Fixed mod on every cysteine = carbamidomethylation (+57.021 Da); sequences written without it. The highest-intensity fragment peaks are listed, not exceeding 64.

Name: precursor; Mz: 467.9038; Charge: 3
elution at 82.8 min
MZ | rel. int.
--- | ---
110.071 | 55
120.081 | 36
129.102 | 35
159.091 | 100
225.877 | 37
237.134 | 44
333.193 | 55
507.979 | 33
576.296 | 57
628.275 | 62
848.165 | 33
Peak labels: 159.091 -> immonium W; 628.275 -> b5+; 576.296 -> y4+; 110.071 -> immonium H; 333.193 -> y2+; 237.134 -> b2+; 120.081 -> immonium F; 129.102 -> y1-H2O+
Interpretation: VHEFDVVGWWK (0.90)
PTMs: none; Precursor error: +1.3 ppm; Explained intensity: 81%; Bond coverage: 4 of 10; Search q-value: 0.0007; Measured neutral mass: 1400.690 Da; Order taken from the database: V1-H2, E3-D5, G8-W9, W10-K11

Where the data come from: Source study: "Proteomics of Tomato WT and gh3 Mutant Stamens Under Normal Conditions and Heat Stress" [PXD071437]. Taxonomy: Solanum lycopersicum. Digestion was done with trypsin. The experiment used Q Exactive as its mass spectrometer.